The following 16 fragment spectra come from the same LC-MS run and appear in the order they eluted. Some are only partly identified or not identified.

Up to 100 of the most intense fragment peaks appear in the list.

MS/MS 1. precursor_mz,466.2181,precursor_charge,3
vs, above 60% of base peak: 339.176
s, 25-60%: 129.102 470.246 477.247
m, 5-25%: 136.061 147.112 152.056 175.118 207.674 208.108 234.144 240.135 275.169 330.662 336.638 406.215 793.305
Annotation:
- 129.102: y1-H2O
- 147.112: y1
- 275.169: y2
- 470.246: b5
- 477.247: y4
Peptide matches:
1. ARGQGSS[+79.9663]PVAMQK (moderate, 75%)
2. ARGQGS[+79.9663]SPVAMQK (very low, 15%)
Taxon: Homo sapiens

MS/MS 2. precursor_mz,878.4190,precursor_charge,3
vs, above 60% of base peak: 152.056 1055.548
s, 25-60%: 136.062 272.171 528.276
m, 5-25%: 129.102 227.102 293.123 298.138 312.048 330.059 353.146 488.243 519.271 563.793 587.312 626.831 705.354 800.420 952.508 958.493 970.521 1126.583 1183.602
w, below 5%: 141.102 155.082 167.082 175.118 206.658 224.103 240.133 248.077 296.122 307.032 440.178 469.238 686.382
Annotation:
- 155.082: PG internal
- 175.118: y1
- 227.102: PE internal
- 240.133: b2-H2O
- 272.171: y2
- 298.138: PEA internal
- 469.238: PGTNV internal
- 488.243: y4
- 519.271: y10-H2O^2
- 528.276: y10^2
- 563.793: y11^2
- 587.312: y5
- 686.382: y6
- 705.354: b14-H3PO4^2
- 800.420: y7
- 952.508: b9-H2O
- 958.493: y9
- 970.521: b9
- 1055.548: y10
- 1126.583: y11
- 1183.602: b12-H3PO4
Peptide matches:
1. KELQAEATVSGS[+79.9663]PEAPGTNVVSEPR (moderate, 80%)
2. KELQAEATVS[+79.9663]GSPEAPGTNVVSEPR (very low, 5%)
Taxon: Homo sapiens

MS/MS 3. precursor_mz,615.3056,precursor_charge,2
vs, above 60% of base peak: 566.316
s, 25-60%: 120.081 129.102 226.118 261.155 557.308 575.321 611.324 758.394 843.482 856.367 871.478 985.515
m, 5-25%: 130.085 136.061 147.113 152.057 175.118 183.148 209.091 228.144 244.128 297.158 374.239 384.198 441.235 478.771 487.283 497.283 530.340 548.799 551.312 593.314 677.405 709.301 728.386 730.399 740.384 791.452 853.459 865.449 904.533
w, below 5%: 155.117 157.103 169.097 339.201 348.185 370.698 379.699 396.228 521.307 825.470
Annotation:
- 120.081: immonium F
- 129.102: y1-H2O
- 130.085: y1-NH3
- 147.113: y1
- 228.144: b2
- 244.128: y2-NH3
- 261.155: y2
- 374.239: y3
- 379.699: b7-H3PO4^2
- 384.198: b4-H3PO4
- 497.283: b5-H3PO4
- 521.307: y4
- 566.316: precursor-H3PO4^2
- 611.324: b6-H3PO4
- 709.301: b6
- 758.394: b7-H3PO4
- 856.367: b7
- 871.478: b8-H3PO4
- 985.515: b9-H3PO4
Peptide matches:
1. RASS[+79.9663]LNFLNK (low, 55%)
2. RAS[+79.9663]SLNFLNK (low, 45%)
Taxon: Homo sapiens

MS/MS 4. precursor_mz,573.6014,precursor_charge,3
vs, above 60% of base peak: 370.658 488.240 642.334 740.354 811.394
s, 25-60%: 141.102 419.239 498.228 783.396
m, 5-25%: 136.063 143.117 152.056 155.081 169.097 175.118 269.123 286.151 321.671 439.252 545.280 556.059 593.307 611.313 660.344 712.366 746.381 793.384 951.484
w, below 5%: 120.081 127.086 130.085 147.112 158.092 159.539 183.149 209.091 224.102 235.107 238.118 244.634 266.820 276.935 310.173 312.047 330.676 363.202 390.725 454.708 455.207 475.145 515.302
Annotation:
- 120.081: immonium F
- 127.086: PG-CO internal
- 141.102: AP-CO internal
- 155.081: PG internal
- 158.092: y1-NH3
- 169.097: AP internal
- 175.118: y1
- 244.634: y4-H3PO4^2
- 269.123: b2-NH3
- 286.151: b2
- 321.671: y6-H3PO4^2
- 370.658: y6^2
- 419.239: y3
- 454.708: y8^2
- 498.228: b4
- 545.280: y5-H3PO4
- 593.307: b5-H2O
- 611.313: b5
- 642.334: y6-H3PO4
- 712.366: a6
- 740.354: b6
- 746.381: y14-H3PO4^2
- 783.396: a7
- 793.384: b7-H2O
- 811.394: b7
Peptide matches:
1. ERPDLEAPAPGS[+79.9663]PFR (very high, 99%)
Taxon: Homo sapiens

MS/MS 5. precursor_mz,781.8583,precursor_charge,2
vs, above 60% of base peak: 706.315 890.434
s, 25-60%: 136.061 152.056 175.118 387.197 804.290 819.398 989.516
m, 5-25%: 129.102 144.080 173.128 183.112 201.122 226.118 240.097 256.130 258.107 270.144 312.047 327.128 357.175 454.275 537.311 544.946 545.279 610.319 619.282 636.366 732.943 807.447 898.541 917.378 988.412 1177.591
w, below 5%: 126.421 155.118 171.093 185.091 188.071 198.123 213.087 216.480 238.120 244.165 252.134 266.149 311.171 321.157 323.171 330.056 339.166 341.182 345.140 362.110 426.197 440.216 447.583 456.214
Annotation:
- 173.128: a2
- 175.118: y1
- 183.112: b2-H2O
- 185.091: PD-CO internal
- 201.122: b2
- 213.087: PD internal
- 270.144: b3-H2O
- 357.175: b4-H2O
- 387.197: y3
- 456.214: y4-H3PO4
- 619.282: y5-H3PO4
- 706.315: y6-H3PO4
- 804.290: y6
- 819.398: y7-H3PO4
- 890.434: y8-H3PO4
- 917.378: y7
- 988.412: y8
- 1177.591: y11-H3PO4
Peptide matches:
1. LSSSTVAISYS[+79.9663]PDR (very high, 99%)
Taxon: Homo sapiens

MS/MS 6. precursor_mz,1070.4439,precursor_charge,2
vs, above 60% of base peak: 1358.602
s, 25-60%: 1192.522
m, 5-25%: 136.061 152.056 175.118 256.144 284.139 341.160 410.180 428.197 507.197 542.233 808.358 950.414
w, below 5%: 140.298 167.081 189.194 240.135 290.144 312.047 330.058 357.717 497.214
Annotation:
- 175.118: y1
- 240.135: b3
- 256.144: PW-CO internal
- 284.139: PW internal
- 290.144: y2
- 341.160: PWG internal
- 542.233: PWGSN internal
- 808.358: y7
- 950.414: y18-H3PO4^2
- 1192.522: y11
- 1358.602: y13-H3PO4
Peptide matches:
1. AAPWGSNPS[+79.9663]PSAESTQAMDR (high, 90%)
Taxon: Homo sapiens

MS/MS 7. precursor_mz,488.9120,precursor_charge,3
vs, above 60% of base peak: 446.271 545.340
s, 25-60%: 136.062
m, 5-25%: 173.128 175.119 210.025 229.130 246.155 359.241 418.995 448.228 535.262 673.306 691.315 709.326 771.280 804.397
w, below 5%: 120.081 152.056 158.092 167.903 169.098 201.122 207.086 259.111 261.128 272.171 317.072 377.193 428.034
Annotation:
- 158.092: y1-NH3
- 173.128: SI-CO internal
- 175.119: y1
- 201.122: SI internal
- 229.130: y2-NH3
- 246.155: y2
- 359.241: y3
- 377.193: b4-H3PO4
- 446.271: y4
- 448.228: b5-H3PO4
- 535.262: b6-H3PO4
- 545.340: y5
- 709.326: b8-H3PO4
Peptide matches:
1. GIS[+79.9663]HASSSIVSLAR (moderate, 80%)
2. GISHAS[+79.9663]SSIVSLAR (very low, 10%)
3. GISHASS[+79.9663]SIVSLAR (very low, 5%)
Taxon: Homo sapiens

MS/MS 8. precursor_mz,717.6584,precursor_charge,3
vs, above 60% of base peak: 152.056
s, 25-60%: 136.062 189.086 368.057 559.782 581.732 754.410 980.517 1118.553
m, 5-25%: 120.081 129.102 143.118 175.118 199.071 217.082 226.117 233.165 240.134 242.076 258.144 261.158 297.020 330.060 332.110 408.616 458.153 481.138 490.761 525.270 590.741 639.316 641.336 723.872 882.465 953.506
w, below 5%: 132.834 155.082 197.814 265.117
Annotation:
- 175.118: y1
- 189.086: a2
- 199.071: b2-H2O
- 217.082: b2
- 240.134: SGI-H2O internal
- 258.144: SGI internal
- 332.110: b3
- 458.153: b5-H2O
- 490.761: y8^2
- 525.270: y9-H3PO4^2
- 641.336: y5
- 980.517: y8
Peptide matches:
1. SEDSGIGLSASS[+79.9663]PELSEHLR (moderate, 75%)
2. SEDSGIGLS[+79.9663]ASSPELSEHLR (very low, 5%)
3. something else (very low, 20%)

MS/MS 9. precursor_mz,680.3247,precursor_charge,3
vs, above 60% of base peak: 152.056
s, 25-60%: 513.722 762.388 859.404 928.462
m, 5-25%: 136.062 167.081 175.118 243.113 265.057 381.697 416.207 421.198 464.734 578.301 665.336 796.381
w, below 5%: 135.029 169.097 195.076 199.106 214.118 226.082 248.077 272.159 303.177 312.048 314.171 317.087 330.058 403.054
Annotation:
- 175.118: y1
- 199.106: TP internal
- 214.118: b2
- 265.057: PS[+79.9663] internal
- 272.159: SAL internal
- 303.177: y2
- 314.171: ALE internal
- 381.697: y6^2
- 416.207: y7-H3PO4^2
- 464.734: y8-H3PO4^2
- 513.722: y8^2
- 578.301: y4
- 665.336: y5
- 762.388: y6
- 796.381: b8-NH3
- 928.462: y8-H3PO4
Peptide matches:
1. VNQSALEAVTPS[+79.9663]PSFQQR (high, 90%)
Taxon: Homo sapiens

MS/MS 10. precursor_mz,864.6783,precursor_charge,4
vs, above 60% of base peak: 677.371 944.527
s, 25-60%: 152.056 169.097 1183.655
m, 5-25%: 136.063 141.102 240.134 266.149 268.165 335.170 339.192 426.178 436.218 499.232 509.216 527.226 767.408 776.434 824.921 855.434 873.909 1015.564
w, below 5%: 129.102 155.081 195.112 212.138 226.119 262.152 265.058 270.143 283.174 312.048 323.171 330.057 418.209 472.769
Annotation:
- 141.102: AP-CO internal
- 155.081: PG internal
- 169.097: AP internal
- 195.112: PP internal
- 226.119: b3
- 240.134: PAA internal
- 262.152: y5^2
- 265.058: PS[+79.9663] internal
- 266.149: APP internal
- 268.165: LGP internal
- 270.143: TPA internal
- 339.192: y7^2
- 426.178: PPAC[+57.0215] internal
- 472.769: y10^2
- 527.226: PPAC[+57.0215]T internal
- 677.371: y7
- 776.434: y8
- 824.921: b18-H3PO4^2
- 855.434: y18^2
- 873.909: b18^2
- 944.527: y10
- 1015.564: y11
- 1183.655: y13
Peptide matches:
1. GAPS[+79.9663]PGVLGPHASEPQLAPPAC[+57.0215]TPAAPAVPGPPGPR (low, 45%)
2. GAPSPGVLGPHAS[+79.9663]EPQLAPPAC[+57.0215]TPAAPAVPGPPGPR (very low, 15%)
3. something else (low, 40%)

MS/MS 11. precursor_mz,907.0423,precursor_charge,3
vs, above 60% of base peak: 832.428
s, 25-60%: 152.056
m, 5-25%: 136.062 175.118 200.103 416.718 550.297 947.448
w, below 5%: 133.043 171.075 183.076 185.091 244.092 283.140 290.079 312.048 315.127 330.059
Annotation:
- 133.043: immonium C(cam)
- 175.118: y1
- 183.076: b2-NH3
- 200.103: b2
- 244.092: QD internal
- 283.140: PGQ internal
- 290.079: C[+57.0215]E internal
- 315.127: b3
- 416.718: y7^2
- 550.297: y4
- 832.428: y7
- 947.448: y8
Peptide matches:
1. AQDS[+79.9663]VGRSDNEMC[+57.0215]ELDPGQFIDR (low, 55%)
2. AQDSVGRS[+79.9663]DNEMC[+57.0215]ELDPGQFIDR (very low, 35%)
Taxon: Homo sapiens

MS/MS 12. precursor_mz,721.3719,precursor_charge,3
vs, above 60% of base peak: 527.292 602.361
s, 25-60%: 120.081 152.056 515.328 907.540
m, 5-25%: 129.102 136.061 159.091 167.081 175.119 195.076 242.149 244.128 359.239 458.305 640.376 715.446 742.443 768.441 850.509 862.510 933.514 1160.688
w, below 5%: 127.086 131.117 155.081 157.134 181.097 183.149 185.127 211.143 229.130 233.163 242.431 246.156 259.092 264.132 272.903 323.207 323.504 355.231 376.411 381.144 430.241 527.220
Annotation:
- 175.119: y1
- 229.130: y2-NH3
- 242.149: b2
- 246.156: y2
- 355.231: b3
- 430.241: y4
- 527.292: y5
- 640.376: y6
- 850.509: y8
- 907.540: y9
Peptide matches:
1. LQIGPPS[+79.9663]PGEAQGPLLPSPAR (high, 90%)
Taxon: Homo sapiens

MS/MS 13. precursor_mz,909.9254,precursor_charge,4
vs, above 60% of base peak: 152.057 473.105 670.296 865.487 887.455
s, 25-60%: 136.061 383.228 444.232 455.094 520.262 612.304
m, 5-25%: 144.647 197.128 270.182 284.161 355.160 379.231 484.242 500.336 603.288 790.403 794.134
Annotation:
- 270.182: b3
- 284.161: SPV internal
- 383.228: SPVV internal
- 444.232: y9^2
- 670.296: y13^2
- 790.403: y8
- 887.455: y9
Peptide matches:
1. VGLVEDSPSTAGDGDDSPVVSLTVPSTS[+79.9663]PPSSSGLSR (very low, 25%)
2. VGLVEDS[+79.9663]PSTAGDGDDSPVVSLTVPSTSPPSSSGLSR (very low, 10%)
3. VGLVEDSPSTAGDGDDSPVVSLTVPS[+79.9663]TSPPSSSGLSR (very low, 10%)
4. VGLVEDSPSTAGDGDDSPVVSLTVPST[+79.9663]SPPSSSGLSR (very low, 5%)
5. something else (low, 50%)

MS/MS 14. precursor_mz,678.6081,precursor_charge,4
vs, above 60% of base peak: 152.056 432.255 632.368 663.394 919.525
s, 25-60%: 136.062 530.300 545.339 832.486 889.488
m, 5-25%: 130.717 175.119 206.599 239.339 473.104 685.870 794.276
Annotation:
- 175.119: y1
- 432.255: y4
- 530.300: b11^2
- 545.339: y5
- 632.368: y6
- 663.394: b7
- 685.870: y14-H3PO4^2
- 832.486: y8
- 889.488: b9
- 919.525: y9
Peptide matches:
1. VARPPAAPELGALGS[+79.9663]PDLSSLSLAVSR (high, 90%)
Taxon: Homo sapiens

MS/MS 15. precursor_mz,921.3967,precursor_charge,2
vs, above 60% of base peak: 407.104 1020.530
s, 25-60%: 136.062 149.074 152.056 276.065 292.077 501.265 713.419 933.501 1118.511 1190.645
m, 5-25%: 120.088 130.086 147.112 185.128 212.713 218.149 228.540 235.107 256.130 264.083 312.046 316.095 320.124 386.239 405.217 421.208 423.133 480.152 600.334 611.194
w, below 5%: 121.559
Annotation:
- 130.086: y1-NH3
- 147.112: y1
- 218.149: y2
- 264.083: a2
- 276.065: C[+57.0215]D internal
- 292.077: b2
- 320.124: DFG internal
- 386.239: y4-H3PO4
- 407.104: b3
- 421.208: ISGY internal
- 423.133: C[+57.0215]DF internal
- 480.152: C[+57.0215]DFG internal
- 501.265: y5-H3PO4
- 600.334: y6-H3PO4
- 611.194: b5
- 713.419: y7-H3PO4
- 933.501: y9-H3PO4
- 1020.530: y10-H3PO4
- 1118.511: y10
- 1190.645: y12-H3PO4
Peptide matches:
1. MC[+57.0215]DFGISGYLVDS[+79.9663]VAK (very high, 99%)

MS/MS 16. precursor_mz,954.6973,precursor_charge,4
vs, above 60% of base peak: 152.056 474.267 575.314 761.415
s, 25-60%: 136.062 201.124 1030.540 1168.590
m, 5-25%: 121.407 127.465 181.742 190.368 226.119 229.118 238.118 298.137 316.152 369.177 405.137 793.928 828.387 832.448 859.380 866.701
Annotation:
- 201.124: a2
- 226.119: PQ internal
- 229.118: b2
- 298.137: b3-H2O
- 316.152: b3
- 369.177: b4-H2O
- 474.267: y4
- 575.314: y5
- 761.415: y7
- 793.928: y16-H3PO4^2
- 832.448: y8
- 859.380: b9
Peptide matches:
1. DISAQEGASPASLMAMGTTSPQLSLSSS[+79.9663]PTASVTPTTR (very low, 30%)
2. DISAQEGASPASLMAMGTTSPQLS[+79.9663]LSSSPTASVTPTTR (very low, 5%)
3. DISAQEGASPASLMAMGTTSPQLSLS[+79.9663]SSPTASVTPTTR (very low, 5%)
4. DISAQEGASPASLMAMGTTSPQLSLSS[+79.9663]SPTASVTPTTR (very low, 5%)
5. something else (low, 55%)

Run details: In terms of species, the sample is from Homo sapiens. The sample: material: cancer cell line. Protease: trypsin. The instrument used was Q Exactive Plus.